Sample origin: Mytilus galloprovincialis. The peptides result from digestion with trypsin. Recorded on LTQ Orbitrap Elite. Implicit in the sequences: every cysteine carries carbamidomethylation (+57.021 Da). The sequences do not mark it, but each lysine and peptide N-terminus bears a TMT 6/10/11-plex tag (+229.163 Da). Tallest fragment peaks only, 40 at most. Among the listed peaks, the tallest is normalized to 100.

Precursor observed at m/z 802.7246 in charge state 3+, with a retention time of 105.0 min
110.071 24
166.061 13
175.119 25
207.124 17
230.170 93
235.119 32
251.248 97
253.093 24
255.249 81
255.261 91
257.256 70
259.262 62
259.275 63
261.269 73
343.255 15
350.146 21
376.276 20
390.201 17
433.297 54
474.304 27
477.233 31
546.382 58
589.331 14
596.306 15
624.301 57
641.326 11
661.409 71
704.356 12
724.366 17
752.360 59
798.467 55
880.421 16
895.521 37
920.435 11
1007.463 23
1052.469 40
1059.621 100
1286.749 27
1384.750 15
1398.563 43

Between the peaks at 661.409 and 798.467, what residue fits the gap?
A gap of 137.058 fits histidine (H), residue mass 137.059.

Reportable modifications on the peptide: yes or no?
No, there is none to report.

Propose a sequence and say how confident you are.
CSFQQGDACDLPHDIGK
Confidence in the match: confident, 99%

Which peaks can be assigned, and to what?
- 110.07: imm H
- 230.17: whole tag
- 350.15: internal PHD
- 376.28: y_1
- 390.20: b_1
- 433.30: y_2
- 477.23: b_2
- 546.38: y_3
- 596.31: a_3
- 624.30: b_3
- 661.41: y_4
- 724.37: a_4
- 752.36: b_4
- 798.47: y_5
- 880.42: b_5
- 895.52: y_6
- 1052.47: b_7
- 1398.56: b_10